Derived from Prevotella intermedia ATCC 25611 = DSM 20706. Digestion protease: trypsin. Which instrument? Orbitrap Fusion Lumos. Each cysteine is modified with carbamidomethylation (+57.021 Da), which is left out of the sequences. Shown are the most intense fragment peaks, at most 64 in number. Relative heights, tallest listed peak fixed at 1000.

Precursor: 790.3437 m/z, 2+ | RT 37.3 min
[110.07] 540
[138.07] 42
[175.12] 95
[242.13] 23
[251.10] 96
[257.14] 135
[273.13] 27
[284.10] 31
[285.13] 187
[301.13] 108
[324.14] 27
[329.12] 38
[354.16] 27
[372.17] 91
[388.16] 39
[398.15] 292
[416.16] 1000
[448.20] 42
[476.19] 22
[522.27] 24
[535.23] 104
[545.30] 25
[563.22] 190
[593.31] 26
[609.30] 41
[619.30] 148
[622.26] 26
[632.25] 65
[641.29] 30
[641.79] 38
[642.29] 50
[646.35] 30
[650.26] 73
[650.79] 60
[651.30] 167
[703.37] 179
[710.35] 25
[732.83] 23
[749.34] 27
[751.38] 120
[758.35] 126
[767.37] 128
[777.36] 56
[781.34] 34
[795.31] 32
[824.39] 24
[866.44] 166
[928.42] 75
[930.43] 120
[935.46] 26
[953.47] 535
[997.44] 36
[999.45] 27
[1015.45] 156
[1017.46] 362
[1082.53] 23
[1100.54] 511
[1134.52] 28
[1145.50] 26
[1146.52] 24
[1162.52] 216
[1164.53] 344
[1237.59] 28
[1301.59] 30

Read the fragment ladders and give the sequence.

The 2+ precursor ion, m/z 790.3437, has neutral mass 1578.673 Da.

The y series goes from the C-terminus, and its starting value is water plus a proton (19.018):
y1 175.12: +156.10 = R
y? 522.27: +347.15 = an unread stretch
y? 609.30: +87.03 = S
y? 710.35: +101.05 = T
y? 767.37: +57.02 = G
y? 930.43: +163.06 = Y
y? 1017.46: +87.03 = S
y? 1164.53: +147.07 = F
y? 1301.59: +137.06 = H
From the last y ion up to MH+: 278.09 = a mass that would fit D + Y, or F + M, or M + M(+15.99)

b ions: N-terminus first, starting mass one proton (1.007):
b? 416.16: +415.15 = an unread stretch
b? 563.22: +147.06 = F
b? 650.26: +87.04 = S

That gives [278.09]HFSYGTS[347.15]R; these steps do not settle the rest.

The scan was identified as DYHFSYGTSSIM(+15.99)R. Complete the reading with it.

Gap 278.09 -> DY (278.090)
Gap 347.15 -> SIM(+15.99) (347.151)
The whole peptide comes to 1578.677 Da, against 1578.673 measured.

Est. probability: 0.99
Assignments: {"b3+": 416.16, "H immonium": 110.07, "y9-CH4SO+": 953.47, "y10-CH4SO+": 1100.54, "y9+": 1017.46, "y10+": 1164.53, "b3-H2O+": 398.15, "b4+": 563.22, "HF internal": 285.13, "y7-CH4SO+": 703.37, "y11++": 651.30, "y8-CH4SO+": 866.44, "y11-CH4SO++": 619.30, "HF-CO internal": 257.14, "y7+": 767.37, "parent-CH4SO++": 758.35, "y8+": 930.43, "YH internal": 301.13, "a4+": 535.23, "a2+": 251.10, "y1+": 175.12, "HFS internal": 372.17, "b5+": 650.26, "b5-H2O+": 632.25, "y11-H2O++": 642.29, "YHF internal": 448.20, "y5+": 609.30, "a3+": 388.16, "parent-H2O++": 781.34, "b6-H2O+": 795.31, "y6-CH4SO+": 646.35, "y11+": 1301.59, "y11-CH4SO+": 1237.59, "YH-CO internal": 273.13, "y9-H2O+": 999.45, "HFS-H2O internal": 354.16, "a5+": 622.26, "y5-CH4SO+": 545.30, "y6+": 710.35, "y10-H2O+": 1146.52, "y4+": 522.27, "y12++": 732.83}